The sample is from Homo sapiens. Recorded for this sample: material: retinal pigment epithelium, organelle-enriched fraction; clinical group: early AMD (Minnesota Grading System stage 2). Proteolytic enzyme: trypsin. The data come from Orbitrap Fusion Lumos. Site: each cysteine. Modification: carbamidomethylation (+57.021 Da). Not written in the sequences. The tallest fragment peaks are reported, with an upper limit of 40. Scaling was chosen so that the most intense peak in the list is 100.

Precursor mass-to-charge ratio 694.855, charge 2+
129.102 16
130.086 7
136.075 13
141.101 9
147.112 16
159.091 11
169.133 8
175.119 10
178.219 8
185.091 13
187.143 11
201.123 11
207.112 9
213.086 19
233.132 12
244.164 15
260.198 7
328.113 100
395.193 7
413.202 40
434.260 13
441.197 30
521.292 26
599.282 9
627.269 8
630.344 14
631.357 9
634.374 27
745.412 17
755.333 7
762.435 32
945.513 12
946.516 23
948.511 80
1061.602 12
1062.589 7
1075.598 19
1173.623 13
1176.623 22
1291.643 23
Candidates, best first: {"PDDIWQLSSSLK": "almost certain, 99%"}
PTMs: none
Formula: C62H97N15O21
Explained intensity: 73%
Backbone bonds with an ion: 10 of 11
Taxon: Homo sapiens
Order not shown by the fragments: none
Peak assignments:
- 328.113: b3
- 948.511: y8
- 413.202: a4
- 762.435: y7
- 441.197: b4
- 634.374: y6
- 521.292: y5
- 1291.643: y11
- 1176.623: y10
- 213.086: b2
- 745.412: y7-NH3
- 129.102: y1-H2O
- 147.112: y1
- 185.091: a2
- 434.260: y4
- 1061.602: y9
- 159.091: imm. W
- 201.123: int(LS)
- 599.282: a5
- 627.269: b5
- 755.333: b6
- 260.198: y2
- 130.086: y1-NH3